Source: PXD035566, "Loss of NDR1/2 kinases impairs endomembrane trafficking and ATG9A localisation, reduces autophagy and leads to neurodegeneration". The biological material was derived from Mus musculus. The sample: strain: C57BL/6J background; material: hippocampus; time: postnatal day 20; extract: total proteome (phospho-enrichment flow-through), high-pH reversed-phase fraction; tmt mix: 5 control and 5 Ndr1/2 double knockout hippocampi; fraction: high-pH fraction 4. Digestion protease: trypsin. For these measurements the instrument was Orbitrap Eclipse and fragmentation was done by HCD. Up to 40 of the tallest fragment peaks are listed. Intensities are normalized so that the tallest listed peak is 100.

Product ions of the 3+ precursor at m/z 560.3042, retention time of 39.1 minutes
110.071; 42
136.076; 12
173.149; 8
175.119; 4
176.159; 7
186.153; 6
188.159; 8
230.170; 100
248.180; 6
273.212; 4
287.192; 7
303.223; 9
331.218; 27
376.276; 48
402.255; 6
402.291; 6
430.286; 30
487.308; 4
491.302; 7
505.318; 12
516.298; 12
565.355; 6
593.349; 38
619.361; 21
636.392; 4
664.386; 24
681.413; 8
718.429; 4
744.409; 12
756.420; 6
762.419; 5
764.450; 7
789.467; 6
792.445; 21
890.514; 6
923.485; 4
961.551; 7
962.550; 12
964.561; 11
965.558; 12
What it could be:
1. [+229.1629]-TVYAQMHNEK[+229.1629] - confident
Mods: a TMT 6/10/11-plex tag on the N-terminus and a TMT 6/10/11-plex tag on K10; Precursor error: -0.4 ppm; Protein match: VPS10 domain-containing receptor SorCS2 (Sorcs2, Q9EPR5); Organism: Mus musculus; Measured neutral mass: 1677.891 Da; Residues the ladder does not order: none
Interpreted peaks: {"intact tag": 230.170, "y1+": 376.276, "Imm-H": 110.071, "b3+": 593.349, "b2+": 430.286, "b1+": 331.218, "b4+": 664.386, "b5+": 792.445, "y3+": 619.361, "y2+": 505.318, "Imm-Y": 136.076, "a1+": 303.223, "a5+": 764.450, "a3+": 565.355, "a2+": 402.291, "y4+": 756.420, "a4+": 636.392, "y2-H2O+": 487.308, "b6+": 923.485}